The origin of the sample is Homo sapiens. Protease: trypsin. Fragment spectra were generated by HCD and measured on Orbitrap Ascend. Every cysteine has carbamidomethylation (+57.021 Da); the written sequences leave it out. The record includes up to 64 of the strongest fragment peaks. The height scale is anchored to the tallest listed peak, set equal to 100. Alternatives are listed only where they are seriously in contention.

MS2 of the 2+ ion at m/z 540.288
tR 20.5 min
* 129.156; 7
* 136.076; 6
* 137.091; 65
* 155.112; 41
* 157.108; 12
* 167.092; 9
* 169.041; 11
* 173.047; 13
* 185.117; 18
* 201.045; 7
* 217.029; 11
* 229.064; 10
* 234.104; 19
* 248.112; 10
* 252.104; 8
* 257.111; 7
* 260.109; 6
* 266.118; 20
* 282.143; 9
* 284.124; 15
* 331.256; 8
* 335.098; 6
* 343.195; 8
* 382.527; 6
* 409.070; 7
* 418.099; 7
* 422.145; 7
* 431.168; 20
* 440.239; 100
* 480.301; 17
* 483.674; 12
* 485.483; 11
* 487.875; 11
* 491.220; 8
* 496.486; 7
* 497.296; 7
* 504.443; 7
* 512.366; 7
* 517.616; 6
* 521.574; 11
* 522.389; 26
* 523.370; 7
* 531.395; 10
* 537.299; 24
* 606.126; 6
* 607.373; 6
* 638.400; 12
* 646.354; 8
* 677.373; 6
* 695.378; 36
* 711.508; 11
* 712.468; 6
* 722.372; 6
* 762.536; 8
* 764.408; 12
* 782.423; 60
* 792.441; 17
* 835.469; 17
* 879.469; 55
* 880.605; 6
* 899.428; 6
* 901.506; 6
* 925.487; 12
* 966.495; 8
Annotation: 480.301 = y4, 537.299 = y5 +G, 695.378 = y7 +GT, 782.423 = y8 +S, 879.469 = y9 +P, 440.239 = y9++, 966.495 = y10 +S, 677.373 = y7-H2O, 764.408 = y8-H2O
Proposed sequence: LSPSGTGPTPR(+10.01)
Posterior probability: 99%
Modifications: a heavy SILAC label on R11 | Formula: C39[13C]6H76N10[15N]4O16 | Monoisotopic mass: 1078.5646 Da | Cleavages seen: 6 of 10 | Protein: Kelch domain-containing protein 4 (KLHDC4, Q8TBB5) | Organism: Homo sapiens | Neutral mass: 1078.561 Da